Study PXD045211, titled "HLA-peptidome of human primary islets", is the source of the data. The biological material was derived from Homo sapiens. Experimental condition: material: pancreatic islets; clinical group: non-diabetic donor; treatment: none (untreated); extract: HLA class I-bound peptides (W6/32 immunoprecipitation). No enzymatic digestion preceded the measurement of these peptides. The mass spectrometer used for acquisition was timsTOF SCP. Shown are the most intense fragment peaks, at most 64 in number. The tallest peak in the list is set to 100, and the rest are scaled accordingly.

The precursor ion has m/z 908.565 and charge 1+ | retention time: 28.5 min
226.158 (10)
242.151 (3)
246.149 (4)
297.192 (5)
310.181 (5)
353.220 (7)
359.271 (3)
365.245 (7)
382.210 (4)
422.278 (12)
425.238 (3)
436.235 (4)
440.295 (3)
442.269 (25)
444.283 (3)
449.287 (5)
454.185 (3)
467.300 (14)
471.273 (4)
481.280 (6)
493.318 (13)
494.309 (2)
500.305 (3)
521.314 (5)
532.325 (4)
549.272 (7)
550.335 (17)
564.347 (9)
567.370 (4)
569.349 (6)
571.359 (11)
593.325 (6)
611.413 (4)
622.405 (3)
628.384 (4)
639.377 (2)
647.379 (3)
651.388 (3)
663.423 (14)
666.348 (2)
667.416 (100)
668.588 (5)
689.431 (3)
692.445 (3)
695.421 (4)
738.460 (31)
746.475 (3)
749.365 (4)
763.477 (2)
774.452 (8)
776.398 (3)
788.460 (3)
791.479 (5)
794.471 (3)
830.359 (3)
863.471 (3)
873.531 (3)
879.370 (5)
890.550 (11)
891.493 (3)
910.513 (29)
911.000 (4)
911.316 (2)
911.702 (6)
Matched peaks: y2+ +QV at 246.149 | y4+ +PV at 442.269 | y6+ +PK at 667.416 | y7+ +A at 738.460 | b3+ +GLA at 242.151 | b5+ +PK at 467.300 | b6+ +P at 564.347 | b7+ +V at 663.423 | b8+ +Q at 791.479 | y4-NH3+ at 425.238 | b5-H2O+ at 449.287 | b8-NH3+ at 774.452 | a8+ at 763.477 | prec-H2O+ at 890.550 | int(PK) at 226.158 | int(APK) at 297.192 | int(PKPV) at 422.278 | int(PKPVQ) at 550.335
Interpretation: GLAPKPVQV
Assignment confidence: 0.99
Molecular formula: C42H73N11O11 | Theoretical neutral mass: 907.5491 Da | Intensity explained: 56% | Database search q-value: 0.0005 | Observed mass: 907.558 Da | Residues the ladder does not order: G1-L2, P4-K5